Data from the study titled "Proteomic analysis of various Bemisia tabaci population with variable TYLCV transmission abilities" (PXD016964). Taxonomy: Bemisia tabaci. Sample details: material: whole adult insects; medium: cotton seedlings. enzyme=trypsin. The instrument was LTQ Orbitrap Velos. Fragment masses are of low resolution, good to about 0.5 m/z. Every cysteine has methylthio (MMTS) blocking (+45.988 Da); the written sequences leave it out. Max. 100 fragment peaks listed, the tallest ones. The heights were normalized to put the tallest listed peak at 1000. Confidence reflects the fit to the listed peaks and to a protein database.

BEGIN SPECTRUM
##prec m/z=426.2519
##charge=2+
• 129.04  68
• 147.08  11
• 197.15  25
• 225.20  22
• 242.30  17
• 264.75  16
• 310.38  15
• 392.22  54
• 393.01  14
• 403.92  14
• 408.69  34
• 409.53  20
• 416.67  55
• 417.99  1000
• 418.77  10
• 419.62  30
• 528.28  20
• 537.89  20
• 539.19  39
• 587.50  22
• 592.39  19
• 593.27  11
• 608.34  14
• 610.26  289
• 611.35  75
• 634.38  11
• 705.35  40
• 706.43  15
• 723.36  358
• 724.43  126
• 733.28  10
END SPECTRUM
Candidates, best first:
1. KLATQYK | 99%
Modifications: none
Molecular formula: C39H66N10O11
Theoretical neutral mass: 850.4913 Da
Precursor mass error: -2.4 ppm
Share of listed intensity explained: 40%
Bond coverage: 4 of 6
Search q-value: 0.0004
From protein: 60S ribosomal protein L13 (BEMITA_LOCUS9906, A0A9P0F7L6)
Species: Bemisia tabaci
Precursor neutral mass: 850.489 Da
Labelled peaks: 129.04 y1-H2O, 147.08 y1, 225.20 b2-NH3, 539.19 y4, 610.26 y5, 611.35 y5 isotope, 723.36 y6, 724.43 y6 isotope